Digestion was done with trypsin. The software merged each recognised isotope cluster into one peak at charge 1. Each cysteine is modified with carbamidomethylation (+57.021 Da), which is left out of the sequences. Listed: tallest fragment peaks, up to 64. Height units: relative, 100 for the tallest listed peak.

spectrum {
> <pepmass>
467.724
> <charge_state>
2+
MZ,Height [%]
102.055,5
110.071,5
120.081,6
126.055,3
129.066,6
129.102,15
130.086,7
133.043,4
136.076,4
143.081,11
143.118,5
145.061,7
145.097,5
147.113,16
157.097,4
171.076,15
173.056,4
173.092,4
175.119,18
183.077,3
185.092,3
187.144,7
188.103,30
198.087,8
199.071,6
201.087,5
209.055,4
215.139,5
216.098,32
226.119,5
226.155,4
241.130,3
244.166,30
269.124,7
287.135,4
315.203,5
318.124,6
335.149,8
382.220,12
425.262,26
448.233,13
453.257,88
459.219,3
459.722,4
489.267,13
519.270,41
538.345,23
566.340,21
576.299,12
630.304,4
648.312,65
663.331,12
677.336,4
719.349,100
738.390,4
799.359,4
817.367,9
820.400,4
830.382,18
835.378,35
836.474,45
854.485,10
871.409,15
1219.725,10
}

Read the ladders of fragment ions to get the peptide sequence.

For the precursor at m/z 467.724 in charge state 2+, the neutral mass is 933.433 Da.

The y ladder begins at 19.018 (water plus a proton) and is read from the C-terminus:
y1 175.119: +156.101 = R
y2 335.149: +160.030 = C(+57.02)
y3 448.233: +113.084 = L/I
y4 519.270: +71.037 = A
y5 648.312: +129.042 = E
y6 719.349: +71.037 = A
y7 820.400: +101.051 = T
The gap from the last y ion to the whole peptide (MH+) is 114.04, which corresponds to N

We read the b series from the N-terminus, starting from a proton (1.007):
b2 216.098: +215.091 = a gap, perhaps N + T, or Q + S
b3 287.135: +71.037 = A

The sequence assigned to this spectrum is NTAEAICR, and its computed mass is 933.434 Da. The steps do not tell L from I, so the letters chosen there are not shown by the ladders.

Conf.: firm
Fragment assignments:
719.349 → y6
648.312 → y5
519.270 → y4
216.098 → b2
188.103 → a2
175.119 → y1
448.233 → y3
198.087 → b2-H2O
335.149 → y2
269.124 → b3-H2O
199.071 → b2-NH3
318.124 → y2-NH3
102.055 → E immonium
630.304 → y5-H2O
133.043 → C(cam) immonium
287.135 → b3
820.400 → y7